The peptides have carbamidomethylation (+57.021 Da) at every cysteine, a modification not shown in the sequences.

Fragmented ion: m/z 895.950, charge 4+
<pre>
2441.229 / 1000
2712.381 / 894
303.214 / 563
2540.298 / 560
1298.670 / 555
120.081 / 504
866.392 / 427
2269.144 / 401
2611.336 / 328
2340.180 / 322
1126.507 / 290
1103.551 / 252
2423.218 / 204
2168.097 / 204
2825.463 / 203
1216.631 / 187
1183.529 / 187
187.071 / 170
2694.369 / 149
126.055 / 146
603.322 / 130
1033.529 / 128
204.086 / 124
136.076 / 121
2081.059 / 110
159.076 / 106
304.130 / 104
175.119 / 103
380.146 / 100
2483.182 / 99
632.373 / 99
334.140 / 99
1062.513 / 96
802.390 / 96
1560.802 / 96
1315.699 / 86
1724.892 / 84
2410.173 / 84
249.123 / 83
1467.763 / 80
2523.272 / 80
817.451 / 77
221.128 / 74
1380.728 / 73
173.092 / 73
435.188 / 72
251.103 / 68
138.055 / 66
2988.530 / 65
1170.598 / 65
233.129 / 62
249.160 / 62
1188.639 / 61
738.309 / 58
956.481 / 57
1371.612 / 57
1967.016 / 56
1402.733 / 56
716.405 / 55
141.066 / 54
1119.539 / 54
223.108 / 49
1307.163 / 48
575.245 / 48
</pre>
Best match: GEFTGTYITAVTATSNEIKESPLHGTQN(deam)TIN(deam)KR, 60%; or GEFTGTYITAVTATSNEIKESPLHGTQ(deam)NTIN(deam)KR, 35%
Positional isomers that this scan does not fully resolve.
From protein: Avidin (AVD, P02701)
Protein's organism: Gallus gallus
Measured neutral mass: 3579.771 Da
Peak identities, assuming the first:
2441.23  y22
2712.38  y25
303.21  y2
2540.30  y23
120.08  Imm-F
2269.14  y20
2611.34  y24
2340.18  y21
2423.22  y22-H2O
2168.10  y19
2825.46  y26
187.07  b2
2694.37  y25-H2O
1033.53  y9
136.08  Imm-Y
2081.06  y18
159.08  a2
175.12  y1
632.37  y5
334.14  b3
1724.89  y15
249.12  FT internal
1467.76  y13
2523.27  y23-NH3
221.13  FT-CO internal
1380.73  y12
173.09  TA internal
435.19  b4
2988.53  y27
738.31  b7-H2O
1967.02  y17
575.25  b6-H2O

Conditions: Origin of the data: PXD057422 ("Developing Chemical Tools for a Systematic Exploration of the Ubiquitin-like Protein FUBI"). The sample was taken from Homo sapiens. Conditions of this sample: strain: HEK293T; material: cell lysate pulldown; extract: neutravidin affinity pulldown. The sample was digested using trypsin. MS instrument: Orbitrap Exploris 480. Where isotope peaks gave a fragment's charge, it was converted to its singly charged m/z.